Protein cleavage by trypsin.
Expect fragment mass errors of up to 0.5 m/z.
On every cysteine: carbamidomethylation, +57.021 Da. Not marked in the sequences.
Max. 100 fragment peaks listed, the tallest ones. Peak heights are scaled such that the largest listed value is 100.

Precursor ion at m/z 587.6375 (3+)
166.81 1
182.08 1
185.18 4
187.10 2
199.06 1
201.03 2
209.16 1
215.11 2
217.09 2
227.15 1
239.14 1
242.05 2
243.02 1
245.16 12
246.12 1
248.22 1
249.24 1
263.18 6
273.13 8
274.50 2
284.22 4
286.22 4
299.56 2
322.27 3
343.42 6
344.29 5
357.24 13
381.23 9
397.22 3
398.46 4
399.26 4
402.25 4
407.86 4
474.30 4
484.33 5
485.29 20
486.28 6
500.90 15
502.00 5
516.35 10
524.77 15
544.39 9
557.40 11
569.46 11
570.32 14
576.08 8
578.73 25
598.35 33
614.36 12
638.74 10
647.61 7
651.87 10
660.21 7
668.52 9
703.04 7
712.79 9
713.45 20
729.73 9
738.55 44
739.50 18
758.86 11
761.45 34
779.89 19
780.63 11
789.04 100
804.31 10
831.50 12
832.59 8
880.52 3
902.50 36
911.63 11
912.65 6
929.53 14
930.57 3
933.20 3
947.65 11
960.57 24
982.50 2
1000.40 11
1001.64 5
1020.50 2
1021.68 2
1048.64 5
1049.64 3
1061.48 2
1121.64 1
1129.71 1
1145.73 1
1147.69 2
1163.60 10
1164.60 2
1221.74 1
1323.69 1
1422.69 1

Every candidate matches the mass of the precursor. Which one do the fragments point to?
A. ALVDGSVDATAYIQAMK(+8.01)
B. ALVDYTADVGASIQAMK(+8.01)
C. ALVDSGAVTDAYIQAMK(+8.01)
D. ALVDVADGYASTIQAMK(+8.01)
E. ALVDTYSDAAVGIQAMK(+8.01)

Chosen: C (ALVDSGAVTDAYIQAMK(+8.01)).

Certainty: 99%
Assigned peaks: {"b_2+": 185.18, "b_3+": 284.22, "y_2+": 286.22, "y_3+": 357.24, "b_4-H2O+ or y_6++": 381.23, "b_9++": 407.86, "y_8++": 474.30, "y_4+": 485.29, "b_11++": 500.90, "y_9++": 524.77, "y_5+": 598.35, "b_7+": 614.36, "b_13++ or y_12++": 638.74, "b_14++": 703.04, "b_8+": 713.45, "b_15++": 738.55, "y_6+": 761.45, "y_15-H2O++": 779.89, "y_15++": 789.04, "b_16++": 804.31, "b_10+": 929.53, "b_10+ iso1": 930.57, "y_8+": 947.65, "b_11-H2O+": 982.50, "b_11+": 1000.40, "y_9+": 1048.64, "y_9+ iso1": 1049.64, "y_10+": 1147.69, "b_12+": 1163.60, "b_12+ iso1": 1164.60}